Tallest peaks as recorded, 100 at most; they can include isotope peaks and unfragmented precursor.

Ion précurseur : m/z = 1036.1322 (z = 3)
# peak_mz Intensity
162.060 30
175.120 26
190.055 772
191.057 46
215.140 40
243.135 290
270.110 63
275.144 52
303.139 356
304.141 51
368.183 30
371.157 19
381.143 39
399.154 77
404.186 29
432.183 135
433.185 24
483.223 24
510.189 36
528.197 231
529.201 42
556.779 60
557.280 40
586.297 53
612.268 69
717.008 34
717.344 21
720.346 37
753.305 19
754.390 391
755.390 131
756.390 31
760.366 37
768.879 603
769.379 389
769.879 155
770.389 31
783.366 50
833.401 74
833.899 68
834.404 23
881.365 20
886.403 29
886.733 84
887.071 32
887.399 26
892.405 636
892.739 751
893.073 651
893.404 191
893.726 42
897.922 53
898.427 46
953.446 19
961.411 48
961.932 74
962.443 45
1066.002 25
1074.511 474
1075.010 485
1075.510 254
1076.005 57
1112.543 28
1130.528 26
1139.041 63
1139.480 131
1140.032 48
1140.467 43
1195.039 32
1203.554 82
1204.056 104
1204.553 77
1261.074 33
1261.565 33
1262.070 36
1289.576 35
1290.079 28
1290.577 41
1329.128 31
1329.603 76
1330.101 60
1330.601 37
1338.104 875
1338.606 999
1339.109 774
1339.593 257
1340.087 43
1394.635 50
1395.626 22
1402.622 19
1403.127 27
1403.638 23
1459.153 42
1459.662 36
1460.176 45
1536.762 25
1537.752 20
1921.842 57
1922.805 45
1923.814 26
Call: (+42.01)-M(+15.99)LEPGDEEPQQEEPPTESRDPAPGQER, almost certain
Modified residues: acetylation on the N-terminus and oxidation on M1; Elemental formula: C127H196N36O53S; Calculated monoisotopic mass: 3105.3469 Da; Mass error: +9.0 ppm; Intensity explained: 89%; Taxon: Homo sapiens; Precursor neutral mass: 3105.375 Da
Peaks accounted for:
162.060	a1
175.120	y1
190.055	b1
191.057	b1 isotope
215.140	int. LE-CO
243.135	int. LE
270.110	int. PGD
275.144	a2
303.139	b2
304.141	b2 isotope
368.183	b3-CH4SO
399.154	int. EPGD
404.186	a3
432.183	b3
433.185	b3 isotope
483.223	int. EPQQ
528.197	int. PGDEE
529.201	int. PGDEE isotope
556.779	y10²⁺
557.280	y10²⁺ isotope
586.297	y5
612.268	int. PQQEE
720.346	y13²⁺
754.390	y7
755.390	y7 isotope
756.390	y7 2nd isotope
760.366	y14-NH3²⁺
768.879	y14²⁺
769.379	y14²⁺ isotope
769.879	y14²⁺ 2nd isotope
833.401	y15²⁺
833.899	y15²⁺ isotope
834.404	y15²⁺ 2nd isotope
892.405	y24³⁺
892.739	y24³⁺ isotope
893.073	y24³⁺ 2nd isotope
893.404	y24³⁺ 3rd isotope
897.922	y16²⁺
898.427	y16²⁺ isotope
953.446	y17-NH3²⁺
1066.002	y19-NH3²⁺
1074.511	y19²⁺
1075.010	y19²⁺ isotope
1075.510	y19²⁺ 2nd isotope
1076.005	y19²⁺ 3rd isotope
1112.543	y10
1130.528	y20-NH3²⁺
1139.041	y20²⁺
1195.039	y21-NH3²⁺
1203.554	y21²⁺
1204.056	y21²⁺ isotope
1204.553	y21²⁺ 2nd isotope
1261.074	y22²⁺
1261.565	y22²⁺ isotope
1262.070	y22²⁺ 2nd isotope
1289.576	y23²⁺
1290.079	y23²⁺ isotope
1290.577	y23²⁺ 2nd isotope
1329.603	y24-NH3²⁺
1330.101	y24-NH3²⁺ isotope
1330.601	y24-NH3²⁺ 2nd isotope
1338.104	y24²⁺
1338.606	y24²⁺ isotope
1339.109	y24²⁺ 2nd isotope
1402.622	y25²⁺
1403.127	y25²⁺ isotope
1403.638	y25²⁺ 2nd isotope
1459.153	y26²⁺
1459.662	y26²⁺ isotope
1460.176	y26²⁺ 2nd isotope
1536.762	y14
1537.752	y14 isotope

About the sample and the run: The sample was taken from Homo sapiens. How were the ions fragmented? By HCD.